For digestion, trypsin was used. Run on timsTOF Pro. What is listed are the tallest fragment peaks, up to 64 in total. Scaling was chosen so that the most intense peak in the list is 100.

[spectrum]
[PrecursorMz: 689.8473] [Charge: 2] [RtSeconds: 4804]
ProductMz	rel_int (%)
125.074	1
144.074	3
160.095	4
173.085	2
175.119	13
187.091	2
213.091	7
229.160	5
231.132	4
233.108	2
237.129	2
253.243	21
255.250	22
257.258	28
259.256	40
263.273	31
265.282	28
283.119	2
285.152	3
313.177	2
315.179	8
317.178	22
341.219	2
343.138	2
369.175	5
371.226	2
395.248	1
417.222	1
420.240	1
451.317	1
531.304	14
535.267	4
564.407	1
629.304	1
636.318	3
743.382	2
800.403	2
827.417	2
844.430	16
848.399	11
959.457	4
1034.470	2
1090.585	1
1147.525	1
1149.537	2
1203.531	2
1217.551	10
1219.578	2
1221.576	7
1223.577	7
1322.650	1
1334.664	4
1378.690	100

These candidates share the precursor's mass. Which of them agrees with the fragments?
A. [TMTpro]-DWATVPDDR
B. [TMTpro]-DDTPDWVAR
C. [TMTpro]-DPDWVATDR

Answer: B
Looking at matched b and y ions, we get 3 for A, 10 for B and 3 for C.

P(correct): 0.99
Matched peaks: 175.119 (y(1)) | 420.240 (b(1)) | 531.304 (y(4)) | 535.267 (b(2)) | 629.304 (y(5)-NH3) | 636.318 (b(3)) | 743.382 (y(6)) | 844.430 (y(7)) | 848.399 (b(5)) | 959.457 (y(8)) | 1034.470 (b(6)) | 1378.690 (precursor)